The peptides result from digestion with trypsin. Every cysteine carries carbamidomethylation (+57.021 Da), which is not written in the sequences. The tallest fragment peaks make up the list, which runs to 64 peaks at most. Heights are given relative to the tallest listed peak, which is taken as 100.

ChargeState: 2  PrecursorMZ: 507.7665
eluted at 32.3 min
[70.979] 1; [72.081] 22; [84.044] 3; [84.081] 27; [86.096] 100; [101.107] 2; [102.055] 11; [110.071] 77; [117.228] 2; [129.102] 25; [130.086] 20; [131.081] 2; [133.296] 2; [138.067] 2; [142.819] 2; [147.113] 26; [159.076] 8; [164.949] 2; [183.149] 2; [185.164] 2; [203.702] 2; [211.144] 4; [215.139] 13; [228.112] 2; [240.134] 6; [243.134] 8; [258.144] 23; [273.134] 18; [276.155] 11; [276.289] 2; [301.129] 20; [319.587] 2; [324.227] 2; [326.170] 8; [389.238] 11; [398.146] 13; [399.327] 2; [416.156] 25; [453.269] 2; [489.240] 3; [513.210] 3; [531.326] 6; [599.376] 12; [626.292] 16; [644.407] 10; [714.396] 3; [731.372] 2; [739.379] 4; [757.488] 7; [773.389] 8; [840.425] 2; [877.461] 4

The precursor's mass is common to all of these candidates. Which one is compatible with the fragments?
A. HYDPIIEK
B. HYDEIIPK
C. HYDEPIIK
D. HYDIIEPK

HYDPIIEK, option A. Count of matched b and y ions: 11 for A, 6 for B, 6 for C and 6 for D.

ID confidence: very strong
Fragment assignments: y1 (147.113) | y2 (276.155) | y3 (389.238) | y5 (599.376) | y6 (714.396) | y7 (877.461) | b2 (301.129) | b3 (416.156) | b4 (513.210) | b5 (626.292) | b6 (739.379) | y1-H2O (129.102) | y1-NH3 (130.086) | y2-H2O (258.144) | b3-H2O (398.146) | a2 (273.134) | internal PI-CO (183.149) | internal PI (211.144) | internal IE-CO (215.139) | internal IE (243.134) | internal PII (324.227) | internal DPI (326.170) | internal PIIE (453.269) | Imm-E-H2O (84.044) | Imm-K-NH3 (84.081) | Imm-L/I (86.096) | Imm-K (101.107) | Imm-E (102.055) | Imm-H (110.071)